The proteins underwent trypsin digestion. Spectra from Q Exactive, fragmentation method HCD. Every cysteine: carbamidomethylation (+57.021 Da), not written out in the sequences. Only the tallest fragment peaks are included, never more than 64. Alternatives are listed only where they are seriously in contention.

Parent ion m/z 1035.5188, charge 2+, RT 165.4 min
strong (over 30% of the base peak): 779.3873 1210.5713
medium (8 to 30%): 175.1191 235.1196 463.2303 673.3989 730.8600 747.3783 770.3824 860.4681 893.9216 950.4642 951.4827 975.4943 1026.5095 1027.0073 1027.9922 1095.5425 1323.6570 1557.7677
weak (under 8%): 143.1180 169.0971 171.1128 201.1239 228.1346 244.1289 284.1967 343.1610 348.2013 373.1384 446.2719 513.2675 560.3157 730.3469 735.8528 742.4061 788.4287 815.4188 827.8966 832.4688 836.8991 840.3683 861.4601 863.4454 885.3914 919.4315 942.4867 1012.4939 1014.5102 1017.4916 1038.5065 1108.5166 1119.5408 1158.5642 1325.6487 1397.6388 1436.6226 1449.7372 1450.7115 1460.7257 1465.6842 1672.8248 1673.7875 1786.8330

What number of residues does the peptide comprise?
It contains 19 residues.

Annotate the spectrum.
175.1191,y1 +R
446.2719,y4 +TGL
560.3157,y5 +N
673.3989,y6 +I
788.4287,y7 +D
951.4827,y8 +Y
1095.5425,y10 +GS
1210.5713,y11 +D
1323.6570,y12 +L
1460.7257,y13 +H
730.8600,y13++
1557.7677,y14 +P
779.3873,y14++
836.8991,y15++ +D
1786.8330,y16 +N
893.9216,y16++
950.4642,y17++ +I
171.1128,b2 +GL
284.1967,b3 +I
513.2675,b5 +ND
747.3783,b7 +PH
860.4681,b8 +L
975.4943,b9 +D
1119.5408,b11 +GS
1397.6388,b13 +YD
770.3824,y14-H2O++
827.8966,y15-H2O++
730.3469,b7-NH3
1014.5102,b10-H2O
143.1180,a2
832.4688,a8
1026.5095,precursor-H2O++
1027.0073,precursor-NH3++
228.1346,internal IN
235.1196,internal PH
343.1610,internal IND
348.2013,internal PHL
463.2303,internal DPHL

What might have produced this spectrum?
* GLINDPHLDGSYDINTGLR, probability 99%

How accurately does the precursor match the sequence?
Error in ppm: +2.5 (calculated m/z 1035.5162).